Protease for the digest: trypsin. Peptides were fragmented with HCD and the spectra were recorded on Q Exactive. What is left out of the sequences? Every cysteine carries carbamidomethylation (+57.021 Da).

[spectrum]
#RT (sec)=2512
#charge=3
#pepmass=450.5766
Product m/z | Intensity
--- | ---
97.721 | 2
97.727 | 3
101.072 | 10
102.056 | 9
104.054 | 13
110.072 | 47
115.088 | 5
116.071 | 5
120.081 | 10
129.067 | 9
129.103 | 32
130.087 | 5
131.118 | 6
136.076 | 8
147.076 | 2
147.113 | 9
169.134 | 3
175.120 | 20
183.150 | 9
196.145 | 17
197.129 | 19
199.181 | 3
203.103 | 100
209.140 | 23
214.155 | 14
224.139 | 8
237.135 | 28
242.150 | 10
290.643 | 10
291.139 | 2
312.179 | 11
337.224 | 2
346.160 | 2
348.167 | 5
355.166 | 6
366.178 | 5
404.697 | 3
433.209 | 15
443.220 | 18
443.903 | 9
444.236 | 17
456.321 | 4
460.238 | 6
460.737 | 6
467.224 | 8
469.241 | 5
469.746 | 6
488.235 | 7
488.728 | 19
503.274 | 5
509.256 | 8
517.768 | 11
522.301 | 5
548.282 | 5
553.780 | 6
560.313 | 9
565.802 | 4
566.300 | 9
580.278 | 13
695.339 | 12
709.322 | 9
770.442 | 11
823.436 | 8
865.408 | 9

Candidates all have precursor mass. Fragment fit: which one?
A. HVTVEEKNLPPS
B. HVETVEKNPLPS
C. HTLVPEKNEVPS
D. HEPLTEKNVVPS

The peptide is HVETVEKNPLPS (B). Matched b and y ion counts: 7 for A, 9 for B, 1 for C and 1 for D.

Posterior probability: 99%
Peak identities: 102.056 is E immonium, 110.072 is H immonium, 203.103 is y2, 209.140 is a2, 237.135 is b2, 366.178 is b3, 460.238 is b8-H2O^2+, 460.737 is b8-H2O^2+ M+1, 467.224 is b4, 469.241 is b8^2+, 469.746 is b8^2+ M+1, 509.256 is b9-NH3^2+, 517.768 is b9^2+, 548.282 is b5-H2O, 565.802 is b10-NH3^2+, 566.300 is b5, 695.339 is b6, 823.436 is b7